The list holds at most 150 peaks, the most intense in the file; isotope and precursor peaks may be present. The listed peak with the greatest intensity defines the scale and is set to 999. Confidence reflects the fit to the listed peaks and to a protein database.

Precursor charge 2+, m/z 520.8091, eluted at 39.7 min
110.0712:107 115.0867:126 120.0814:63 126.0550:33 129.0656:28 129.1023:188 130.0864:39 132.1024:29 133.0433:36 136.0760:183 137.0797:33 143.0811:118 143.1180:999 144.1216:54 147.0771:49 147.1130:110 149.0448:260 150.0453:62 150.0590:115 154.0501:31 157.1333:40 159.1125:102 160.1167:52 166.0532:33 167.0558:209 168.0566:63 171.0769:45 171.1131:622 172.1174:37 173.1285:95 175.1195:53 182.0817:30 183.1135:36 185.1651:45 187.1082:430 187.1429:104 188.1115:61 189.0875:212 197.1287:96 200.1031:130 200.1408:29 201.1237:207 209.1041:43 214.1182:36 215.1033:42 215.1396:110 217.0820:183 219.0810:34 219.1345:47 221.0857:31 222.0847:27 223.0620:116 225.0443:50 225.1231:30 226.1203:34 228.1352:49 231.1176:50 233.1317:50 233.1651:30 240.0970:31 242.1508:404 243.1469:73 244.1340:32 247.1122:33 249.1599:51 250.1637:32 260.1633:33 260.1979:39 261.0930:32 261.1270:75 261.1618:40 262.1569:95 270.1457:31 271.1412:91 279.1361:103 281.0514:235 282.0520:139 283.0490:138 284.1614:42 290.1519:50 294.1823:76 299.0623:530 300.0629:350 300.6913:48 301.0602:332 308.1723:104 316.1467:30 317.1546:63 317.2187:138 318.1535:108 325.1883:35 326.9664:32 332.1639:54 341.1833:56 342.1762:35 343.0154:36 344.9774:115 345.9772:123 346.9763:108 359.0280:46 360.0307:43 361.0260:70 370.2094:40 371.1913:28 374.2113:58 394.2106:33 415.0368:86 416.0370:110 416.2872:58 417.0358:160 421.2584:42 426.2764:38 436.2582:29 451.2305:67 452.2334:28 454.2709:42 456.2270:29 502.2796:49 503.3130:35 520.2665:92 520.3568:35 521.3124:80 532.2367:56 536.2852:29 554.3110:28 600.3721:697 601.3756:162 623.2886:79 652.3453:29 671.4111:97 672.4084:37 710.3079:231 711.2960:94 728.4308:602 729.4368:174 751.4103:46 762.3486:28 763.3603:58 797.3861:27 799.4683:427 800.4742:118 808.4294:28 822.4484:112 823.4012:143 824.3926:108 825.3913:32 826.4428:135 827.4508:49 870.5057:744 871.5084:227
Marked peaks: y1 = 147.1130; y2 = 260.1979; y3 = 317.2187; y4 = 416.2872; y6 = 600.3721; y6(2+) = 300.6913; y7 = 671.4111; y8 = 728.4308; y9 = 799.4683; y10 = 870.5057; b2 = 171.1131; b3 = 242.1508; b5 = 370.2094; y1-H2O = 129.1023; y1-NH3 = 130.0864; a2 = 143.1180; internal AAG = 200.1031; internal GAP = 226.1203; internal AAGA = 271.1412; internal PSV = 284.1614; internal PSVG = 341.1833; a2+i = 144.1216; b2+i = 172.1174; y6+i = 601.3756; y7+i = 672.4084; y8+i = 729.4368; y9+i = 800.4742; y10+i = 871.5084
Potential peptides:
- AVAAGAPSVGIK: 99%
Modified residues: none; Formula: C46H81N13O14; Theoretical neutral mass: 1039.6026 Da; Precursor mass error: +1.0 ppm; Intensity explained: 39%; Specificity: one end was not made by the enzyme; Order taken from the database: A1-V2, P7-S8

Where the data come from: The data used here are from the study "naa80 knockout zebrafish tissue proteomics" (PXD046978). Sample source (organism): Danio rerio. Recorded for this sample: material: gut; genotype: wild type. The digesting enzyme was trypsin. MS instrument: Orbitrap Exploris 480 | fragmentation: HCD.